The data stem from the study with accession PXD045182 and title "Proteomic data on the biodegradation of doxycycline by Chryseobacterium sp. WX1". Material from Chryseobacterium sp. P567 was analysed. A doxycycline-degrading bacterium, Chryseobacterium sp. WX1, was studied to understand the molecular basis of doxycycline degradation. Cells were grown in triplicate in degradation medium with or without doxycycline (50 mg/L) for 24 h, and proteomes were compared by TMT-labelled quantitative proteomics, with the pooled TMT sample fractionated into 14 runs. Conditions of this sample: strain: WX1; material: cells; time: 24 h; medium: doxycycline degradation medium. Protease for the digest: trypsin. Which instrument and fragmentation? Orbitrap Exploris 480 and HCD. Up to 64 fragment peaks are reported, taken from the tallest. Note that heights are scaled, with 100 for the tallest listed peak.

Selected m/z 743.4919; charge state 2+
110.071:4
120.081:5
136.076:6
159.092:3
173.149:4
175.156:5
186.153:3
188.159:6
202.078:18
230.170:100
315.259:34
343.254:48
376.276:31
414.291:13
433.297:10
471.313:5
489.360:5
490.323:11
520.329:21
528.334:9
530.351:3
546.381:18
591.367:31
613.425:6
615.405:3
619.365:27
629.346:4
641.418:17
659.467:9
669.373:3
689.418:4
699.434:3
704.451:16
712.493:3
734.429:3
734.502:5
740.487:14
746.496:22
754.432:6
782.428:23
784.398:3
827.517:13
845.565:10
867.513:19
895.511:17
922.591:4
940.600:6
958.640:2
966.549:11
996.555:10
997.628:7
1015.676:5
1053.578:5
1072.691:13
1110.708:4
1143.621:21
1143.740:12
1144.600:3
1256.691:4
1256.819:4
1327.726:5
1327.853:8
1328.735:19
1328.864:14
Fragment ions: y1 +K(tmt) at 376.276; y2 +L at 489.360; y3 +G at 546.381; y4 +L at 659.467; y5 +S at 746.496; y6 +V at 845.565; y8 +GL at 1015.676; y9 +G at 1072.691; b1 +(tmt)-L at 343.254; b2 +A at 414.291; b3 +G at 471.313; b4 +G at 528.334; b5 +L at 641.418; b6 +V at 740.487; b7 +S at 827.517; b8 +L at 940.600; b9 +G at 997.628; b10 +L at 1110.708; b8-H2O at 922.591; a1 at 315.259; a5 at 613.425; a6 at 712.493; tag ion at 230.170
ID: (tmt)-LAGGLVSLGLK(tmt) - secure
Modifications: a TMT 6/10/11-plex tag on the N-terminus and a TMT 6/10/11-plex tag on K11
Monoisotopic mass: 1484.9696 Da
Intensity explained: 51%
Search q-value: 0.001